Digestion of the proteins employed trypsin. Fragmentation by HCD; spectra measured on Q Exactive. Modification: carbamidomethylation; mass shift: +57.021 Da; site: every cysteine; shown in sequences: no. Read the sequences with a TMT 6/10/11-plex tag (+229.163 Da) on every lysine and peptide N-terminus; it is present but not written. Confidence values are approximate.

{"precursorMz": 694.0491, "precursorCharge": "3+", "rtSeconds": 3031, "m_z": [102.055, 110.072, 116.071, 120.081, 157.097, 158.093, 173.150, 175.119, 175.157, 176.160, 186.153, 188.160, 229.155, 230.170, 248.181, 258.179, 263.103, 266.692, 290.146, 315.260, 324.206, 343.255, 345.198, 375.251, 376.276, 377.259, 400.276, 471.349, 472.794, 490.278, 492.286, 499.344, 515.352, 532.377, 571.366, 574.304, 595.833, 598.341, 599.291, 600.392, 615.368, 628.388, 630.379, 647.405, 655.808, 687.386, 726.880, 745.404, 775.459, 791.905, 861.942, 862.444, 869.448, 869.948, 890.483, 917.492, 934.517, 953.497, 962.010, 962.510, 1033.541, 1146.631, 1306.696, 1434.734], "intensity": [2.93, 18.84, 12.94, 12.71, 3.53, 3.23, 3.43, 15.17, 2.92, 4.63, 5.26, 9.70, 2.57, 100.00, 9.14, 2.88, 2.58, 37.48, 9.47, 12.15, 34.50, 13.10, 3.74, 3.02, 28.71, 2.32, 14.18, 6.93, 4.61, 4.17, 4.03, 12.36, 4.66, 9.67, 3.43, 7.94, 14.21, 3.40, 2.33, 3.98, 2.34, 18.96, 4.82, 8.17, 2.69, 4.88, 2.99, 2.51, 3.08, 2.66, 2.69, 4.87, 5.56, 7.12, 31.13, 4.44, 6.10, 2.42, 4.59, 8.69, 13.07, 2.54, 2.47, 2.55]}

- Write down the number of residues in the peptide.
  A total of 14 residues.

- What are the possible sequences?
  LGVEFDE[Methyl]ITADDRK 90%

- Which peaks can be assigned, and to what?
  immonium E: 102.055
immonium F: 120.081
internal GV: 157.097
whole tag: 230.170
y2-NH3 2+: 258.179
internal FD: 263.103
y2 2+: 266.692
a1: 315.260
y3 2+: 324.206
b1: 343.255
y1: 376.276
b2: 400.276
a3: 471.349
b3: 499.344
y2-NH3: 515.352
y2: 532.377
y8 2+: 595.833
a4: 600.392
b4: 628.388
y3-NH3: 630.379
y3: 647.405
y10 2+: 726.880
y4-NH3: 745.404
b5: 775.459
y13 2+: 869.448
y13 2+ M+1: 869.948
b6: 890.483
y6-NH3: 917.492
y6: 934.517
b7: 1033.541
b8: 1146.631
y10-H2O: 1434.734